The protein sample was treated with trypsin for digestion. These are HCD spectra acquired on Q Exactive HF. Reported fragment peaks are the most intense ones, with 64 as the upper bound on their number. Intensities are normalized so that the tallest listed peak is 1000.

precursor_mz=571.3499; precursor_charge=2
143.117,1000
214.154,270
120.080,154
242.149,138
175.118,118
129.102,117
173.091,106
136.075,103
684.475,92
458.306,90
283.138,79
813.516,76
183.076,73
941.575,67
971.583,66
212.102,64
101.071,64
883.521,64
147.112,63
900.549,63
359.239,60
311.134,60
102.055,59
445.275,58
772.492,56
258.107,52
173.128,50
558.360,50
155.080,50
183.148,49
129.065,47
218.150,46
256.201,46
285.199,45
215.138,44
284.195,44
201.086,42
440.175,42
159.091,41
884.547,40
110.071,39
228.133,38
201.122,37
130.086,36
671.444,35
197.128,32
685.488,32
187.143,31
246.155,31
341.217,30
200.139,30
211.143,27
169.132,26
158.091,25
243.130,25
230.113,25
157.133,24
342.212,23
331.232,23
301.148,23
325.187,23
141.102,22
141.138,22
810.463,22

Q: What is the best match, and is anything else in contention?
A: [Carbamidomethyl]-IAQTLLNLAK (confidence 0.85) / something else (confidence 0.15)

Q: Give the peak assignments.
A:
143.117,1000 a_1
214.154,270 a_2
120.080,154 ?
242.149,138 b_2
175.118,118 ?
129.102,117 y_1-H2O
173.091,106 ?
136.075,103 ?
684.475,92 ?
458.306,90 ?
283.138,79 AQT-H2O internal
813.516,76 ?
183.076,73 ?
941.575,67 ?
971.583,66 y_9
212.102,64 QT-H2O internal
101.071,64 Q immonium
883.521,64 y_8-NH3
147.112,63 y_1
900.549,63 y_8
359.239,60 ?
311.134,60 ?
102.055,59 ?
445.275,58 y_4
772.492,56 y_7
258.107,52 ?
173.128,50 ?
558.360,50 y_5
155.080,50 ?
183.148,49 ?
129.065,47 ?
218.150,46 y_2
256.201,46 ?
285.199,45 ?
215.138,44 TL internal
284.195,44 ?
201.086,42 ?
440.175,42 ?
159.091,41 ?
884.547,40 ?
110.071,39 ?
228.133,38 LN internal
201.122,37 y_2-NH3
130.086,36 y_1-NH3
671.444,35 y_6
197.128,32 TL-H2O internal
685.488,32 ?
187.143,31 TL-CO internal
246.155,31 ?
341.217,30 LLN internal
200.139,30 y_2-H2O
211.143,27 ?
169.132,26 ?
158.091,25 ?
243.130,25 ?
230.113,25 QT internal
157.133,24 ?
342.212,23 a_3
331.232,23 y_3
301.148,23 AQT internal
325.187,23 ?
141.102,22 ?
141.138,22 ?
810.463,22 ?

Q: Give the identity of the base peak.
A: It is a_1 at m/z 143.117: the first residue (I), charge 1+, minus CO.

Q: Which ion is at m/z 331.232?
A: The signal at m/z 331.232 is annotated y_3: the last 3 residues (LAK), charge 1+.

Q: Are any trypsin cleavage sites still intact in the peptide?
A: None.